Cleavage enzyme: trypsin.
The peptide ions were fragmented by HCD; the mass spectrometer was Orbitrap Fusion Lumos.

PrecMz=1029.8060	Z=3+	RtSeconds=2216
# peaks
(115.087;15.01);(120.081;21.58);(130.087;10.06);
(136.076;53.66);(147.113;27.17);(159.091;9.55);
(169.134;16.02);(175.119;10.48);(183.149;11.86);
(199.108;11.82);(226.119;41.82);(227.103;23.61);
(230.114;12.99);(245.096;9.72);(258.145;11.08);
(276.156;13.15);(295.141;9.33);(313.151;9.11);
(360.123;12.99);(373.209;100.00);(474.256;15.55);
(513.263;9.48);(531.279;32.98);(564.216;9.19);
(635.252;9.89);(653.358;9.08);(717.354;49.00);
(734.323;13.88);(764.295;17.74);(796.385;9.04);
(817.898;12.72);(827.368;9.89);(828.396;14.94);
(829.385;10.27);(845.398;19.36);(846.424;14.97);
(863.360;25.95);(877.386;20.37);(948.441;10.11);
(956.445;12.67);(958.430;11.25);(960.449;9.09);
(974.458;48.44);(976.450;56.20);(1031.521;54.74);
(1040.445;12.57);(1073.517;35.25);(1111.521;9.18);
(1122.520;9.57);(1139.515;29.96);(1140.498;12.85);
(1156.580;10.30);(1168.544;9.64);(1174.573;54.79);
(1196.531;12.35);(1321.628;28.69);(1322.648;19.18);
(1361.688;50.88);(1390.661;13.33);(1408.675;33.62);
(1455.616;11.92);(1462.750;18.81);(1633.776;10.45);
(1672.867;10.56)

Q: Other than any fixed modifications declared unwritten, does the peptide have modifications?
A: Yes, the peptide has oxidation on M3 and deamidation on N4.

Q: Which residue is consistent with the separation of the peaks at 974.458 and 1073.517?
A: Taking the difference yields 99.059, in agreement with valine (V), residue mass 99.068.

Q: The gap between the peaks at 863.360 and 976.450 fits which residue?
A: The two peaks differ by 113.090; this matches leucine or isoleucine (L/I), residue mass 113.084.

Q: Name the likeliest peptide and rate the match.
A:
1. VPM(ox)N(deam)GFAELYGSNGPQSFTVEQWGTPEK (90%)

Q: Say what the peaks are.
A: 373.21 y3 | 976.45 b9 | 1174.57 y10 | 136.08 imm(Y) | 717.35 y6 | 974.46 y8 | 226.12 int. PQ | 1073.52 y9 | 1408.68 y12 | 531.28 y5 | 1139.52 b10 | 1321.63 y11 | 147.11 y1 | 863.36 b8 | 227.10 int. PE | 120.08 imm(F) | 169.13 a2 | 474.26 y4 | 828.40 y7-17 | 734.32 b7 | 1390.66 y12-18 | 276.16 y2 | 360.12 int. PM(ox)N(deam) | 956.45 y8-18 | 1196.53 b11 | 199.11 int. TP | 958.43 b9-18 | 258.15 y2-18 | 1633.78 y14 | 1156.58 y10-18 | 130.09 y1-17 | 635.25 int. PM(ox)N(deam)GFA | 245.10 int. PM(ox) | 1168.54 y21-18(2+) | 159.09 imm(W) | 513.26 y5-18 | 295.14 int. PQS-18 | 564.22 int. PM(ox)N(deam)GF | 1111.52 a10 | 313.15 int. PQS

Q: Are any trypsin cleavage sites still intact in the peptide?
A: No missed cleavages.

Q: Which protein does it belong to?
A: E3 ubiquitin-protein ligase NEDD4 (NEDD4, P46934), residues 1252 to 1279.

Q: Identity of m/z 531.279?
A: m/z: 531.279 | Ion: y5 | Description: the last 5 residues (GTPEK), charge 1+

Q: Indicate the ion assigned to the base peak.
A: The peak at m/z 373.209 is the ion y3, which here means the last 3 residues (PEK), charge 1+.